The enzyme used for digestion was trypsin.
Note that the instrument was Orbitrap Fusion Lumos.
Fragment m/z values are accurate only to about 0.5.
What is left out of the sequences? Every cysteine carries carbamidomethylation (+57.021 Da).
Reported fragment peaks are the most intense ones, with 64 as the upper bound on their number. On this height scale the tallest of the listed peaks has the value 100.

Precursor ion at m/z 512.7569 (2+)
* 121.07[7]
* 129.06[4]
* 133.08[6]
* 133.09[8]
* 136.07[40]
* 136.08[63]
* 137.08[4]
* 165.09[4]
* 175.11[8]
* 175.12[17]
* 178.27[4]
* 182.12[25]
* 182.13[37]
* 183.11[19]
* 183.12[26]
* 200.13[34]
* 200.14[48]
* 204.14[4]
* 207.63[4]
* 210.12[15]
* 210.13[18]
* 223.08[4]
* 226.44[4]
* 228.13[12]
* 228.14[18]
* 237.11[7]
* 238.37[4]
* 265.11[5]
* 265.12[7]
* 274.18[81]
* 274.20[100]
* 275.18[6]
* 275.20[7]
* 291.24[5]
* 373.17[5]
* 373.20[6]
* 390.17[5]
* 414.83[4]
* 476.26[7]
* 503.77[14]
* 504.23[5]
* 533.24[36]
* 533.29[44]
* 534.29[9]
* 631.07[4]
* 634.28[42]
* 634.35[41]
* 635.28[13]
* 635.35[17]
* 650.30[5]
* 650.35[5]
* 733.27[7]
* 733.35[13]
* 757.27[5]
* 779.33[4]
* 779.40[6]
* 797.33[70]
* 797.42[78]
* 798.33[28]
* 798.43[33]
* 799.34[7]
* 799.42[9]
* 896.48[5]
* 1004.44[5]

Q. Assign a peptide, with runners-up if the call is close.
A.
* QVYTGSDVR (99%)

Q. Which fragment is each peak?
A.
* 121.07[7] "?"
* 129.06[4] "?"
* 133.08[6] "?"
* 133.09[8] "?"
* 136.07[40] "?"
* 136.08[63] "imm. Y"
* 137.08[4] "?"
* 165.09[4] "?"
* 175.11[8] "?"
* 175.12[17] "y1"
* 178.27[4] "?"
* 182.12[25] "?"
* 182.13[37] "?"
* 183.11[19] "?"
* 183.12[26] "?"
* 200.13[34] "?"
* 200.14[48] "a2"
* 204.14[4] "?"
* 207.63[4] "?"
* 210.12[15] "?"
* 210.13[18] "b2-H2O"
* 223.08[4] "?"
* 226.44[4] "?"
* 228.13[12] "?"
* 228.14[18] "b2"
* 237.11[7] "?"
* 238.37[4] "?"
* 265.11[5] "?"
* 265.12[7] "?"
* 274.18[81] "?"
* 274.20[100] "y2"
* 275.18[6] "?"
* 275.20[7] "?"
* 291.24[5] "?"
* 373.17[5] "?"
* 373.20[6] "b3-H2O"
* 390.17[5] "?"
* 414.83[4] "?"
* 476.26[7] "y4"
* 503.77[14] "precursor-H2O^2"
* 504.23[5] "?"
* 533.24[36] "?"
* 533.29[44] "y5"
* 534.29[9] "y5 isotope"
* 631.07[4] "?"
* 634.28[42] "y6"
* 634.35[41] "?"
* 635.28[13] "?"
* 635.35[17] "?"
* 650.30[5] "?"
* 650.35[5] "?"
* 733.27[7] "?"
* 733.35[13] "b7-H2O"
* 757.27[5] "?"
* 779.33[4] "?"
* 779.40[6] "y7-H2O"
* 797.33[70] "?"
* 797.42[78] "y7"
* 798.33[28] "y7 isotope"
* 798.43[33] "?"
* 799.34[7] "?"
* 799.42[9] "?"
* 896.48[5] "y8"
* 1004.44[5] "?"

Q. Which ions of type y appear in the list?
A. y1, y2, y4, y5, y6, y7 and y8.

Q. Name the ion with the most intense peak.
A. The peak at m/z 274.20 is assigned to y2, which represents the last 2 residues (VR), charge 1+.

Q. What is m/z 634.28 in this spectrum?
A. The ion y6 gives the peak at m/z 634.28; it corresponds to the last 6 residues (TGSDVR), charge 1+.